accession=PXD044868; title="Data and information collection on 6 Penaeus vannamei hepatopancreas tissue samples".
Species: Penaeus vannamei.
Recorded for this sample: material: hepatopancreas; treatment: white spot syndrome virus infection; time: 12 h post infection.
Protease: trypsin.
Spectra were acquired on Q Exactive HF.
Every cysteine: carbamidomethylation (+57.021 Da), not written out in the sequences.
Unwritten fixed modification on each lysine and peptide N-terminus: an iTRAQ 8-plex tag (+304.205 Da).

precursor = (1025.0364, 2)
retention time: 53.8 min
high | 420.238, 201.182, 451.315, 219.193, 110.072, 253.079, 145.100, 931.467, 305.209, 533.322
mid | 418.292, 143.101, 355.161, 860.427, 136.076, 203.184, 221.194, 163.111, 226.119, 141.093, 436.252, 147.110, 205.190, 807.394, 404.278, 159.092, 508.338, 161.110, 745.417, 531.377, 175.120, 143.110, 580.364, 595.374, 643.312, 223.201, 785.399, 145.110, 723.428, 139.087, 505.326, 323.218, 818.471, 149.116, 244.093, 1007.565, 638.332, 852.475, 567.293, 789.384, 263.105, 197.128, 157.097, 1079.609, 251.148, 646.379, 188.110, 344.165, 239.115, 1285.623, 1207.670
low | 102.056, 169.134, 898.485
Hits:
#1 MMAFIEQEANEK: likely, 75%
#2 something else: unlikely, 25%
Fragment ions:
y1	451.315
y2	580.364
b1	436.252
b2	567.293
b3	638.332
b4	785.399
b5	898.485
E immonium	102.056